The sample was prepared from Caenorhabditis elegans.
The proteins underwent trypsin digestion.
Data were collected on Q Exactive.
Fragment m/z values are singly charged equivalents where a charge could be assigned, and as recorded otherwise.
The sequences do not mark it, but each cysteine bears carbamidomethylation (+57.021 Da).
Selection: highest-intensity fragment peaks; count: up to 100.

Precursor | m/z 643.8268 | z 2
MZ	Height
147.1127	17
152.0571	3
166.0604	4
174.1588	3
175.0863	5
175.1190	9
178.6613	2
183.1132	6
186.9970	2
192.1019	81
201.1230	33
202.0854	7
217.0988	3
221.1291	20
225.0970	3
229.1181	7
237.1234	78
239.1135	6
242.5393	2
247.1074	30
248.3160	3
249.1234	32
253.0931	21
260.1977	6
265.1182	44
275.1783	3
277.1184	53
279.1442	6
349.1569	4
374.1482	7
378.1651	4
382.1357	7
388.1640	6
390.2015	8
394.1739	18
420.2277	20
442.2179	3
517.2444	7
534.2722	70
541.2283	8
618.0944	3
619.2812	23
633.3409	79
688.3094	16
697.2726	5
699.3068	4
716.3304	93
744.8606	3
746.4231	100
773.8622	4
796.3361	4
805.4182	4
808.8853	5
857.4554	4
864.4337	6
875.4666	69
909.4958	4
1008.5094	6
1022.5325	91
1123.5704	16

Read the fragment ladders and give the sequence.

Precursor at m/z 643.8268 and 2+, hence neutral mass 1285.639 Da.

y series (read from the C-terminus; start 19.018, water plus a proton):
y1 147.1127: +128.0949 = K
y2 260.1977: +113.0850 = L/I
y3 420.2277: +160.0300 = C(+57.02)
y4 534.2722: +114.0445 = N
y5 633.3409: +99.0687 = V
y6 746.4231: +113.0822 = L/I
y7 875.4666: +129.0435 = E
y8 1022.5325: +147.0659 = F
y9 1123.5704: +101.0379 = T
From the last y ion to the whole peptide (MH+): 163.08 = Y

b ladder as read from the N-terminus, with a proton (1.007) as the base:
b2 265.1182: +264.1109 = a gap consistent with T + Y
b4 541.2283: +276.1101 = a gap consistent with E + F

The peptide in the match is YTFEIVNCLK, at 1285.638 Da by calculation. Telling L from I takes more than these masses.

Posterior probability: 99%
Matched peaks: 147.1127 [y1], 221.1291 [int(TF-28)], 237.1234 [a2], 247.1074 [b2-18], 249.1234 [int(TF)], 260.1977 [y2], 265.1182 [b2], 277.1184 [int(FE)], 374.1482 [int(VNC)], 378.1651 [int(TFE)], 388.1640 [int(NCL)], 390.2015 [int(FEI)], 394.1739 [b3-18], 420.2277 [y3], 517.2444 [y4-17], 534.2722 [y4], 541.2283 [b4], 633.3409 [y5], 746.4231 [y6], 857.4554 [y7-18], 875.4666 [y7], 1022.5325 [y8], 1123.5704 [y9]